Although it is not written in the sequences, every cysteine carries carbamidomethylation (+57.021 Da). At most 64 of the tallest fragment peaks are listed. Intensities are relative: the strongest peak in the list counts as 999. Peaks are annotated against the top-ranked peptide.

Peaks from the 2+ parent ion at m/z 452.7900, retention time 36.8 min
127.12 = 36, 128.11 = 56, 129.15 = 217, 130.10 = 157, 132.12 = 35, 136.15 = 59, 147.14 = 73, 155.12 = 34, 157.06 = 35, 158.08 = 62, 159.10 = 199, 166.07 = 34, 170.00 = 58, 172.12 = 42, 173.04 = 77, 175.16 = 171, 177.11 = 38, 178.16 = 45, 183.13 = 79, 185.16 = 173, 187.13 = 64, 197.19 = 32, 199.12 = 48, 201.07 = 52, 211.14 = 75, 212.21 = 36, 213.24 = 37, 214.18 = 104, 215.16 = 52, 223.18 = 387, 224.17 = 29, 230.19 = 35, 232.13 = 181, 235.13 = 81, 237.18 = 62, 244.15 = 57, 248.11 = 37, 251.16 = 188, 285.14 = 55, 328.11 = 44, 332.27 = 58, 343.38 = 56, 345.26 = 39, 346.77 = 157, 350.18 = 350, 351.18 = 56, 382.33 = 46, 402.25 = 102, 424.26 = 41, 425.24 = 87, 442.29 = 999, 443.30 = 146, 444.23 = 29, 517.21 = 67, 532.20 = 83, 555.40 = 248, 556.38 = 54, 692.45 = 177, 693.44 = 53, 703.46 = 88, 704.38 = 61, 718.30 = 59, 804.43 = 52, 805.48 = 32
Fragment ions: y(1) +R = 175.16, y(2) +G = 232.13, y(3) +L = 345.26, y(4) +P = 442.29, y(5) +I = 555.40, y(6) +H = 692.45, y(6)²⁺ = 346.77, b(2) +LV = 213.24, b(3) +H = 350.18, y(1)-NH3 = 158.08, y(2)-H2O = 214.18, y(4)-H2O = 424.26, y(4)-NH3 = 425.24, b(3)-H2O = 332.27, b(4)-H2O²⁺ = 223.18, a(2) = 185.16, b(3) isotope = 351.18, y(4) isotope = 443.30, y(5) isotope = 556.38, y(6) isotope = 693.44
Match: LVHIPLGR
Confidence in the match: 99%
Molecular formula: C42H73N13O9 | Mass error: +0.0 ppm | Matched intensity: 55% | Bond coverage: 6 of 7 | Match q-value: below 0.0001 | Protein: Short chain dehydrogenase (MSMEG_2598, A0QVJ7) | Protein's organism: Mycolicibacterium smegmatis

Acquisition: Sample organism: Mycolicibacterium smegmatis. The sample: material: whole cells; medium: Middlebrook 7H9; time: mid-exponential phase (OD600 0.8); genotype: nagA deletion mutant. Cleavage enzyme: trypsin. The instrument in this experiment was Orbitrap Fusion. Fragment m/z values are accurate only to about 0.5.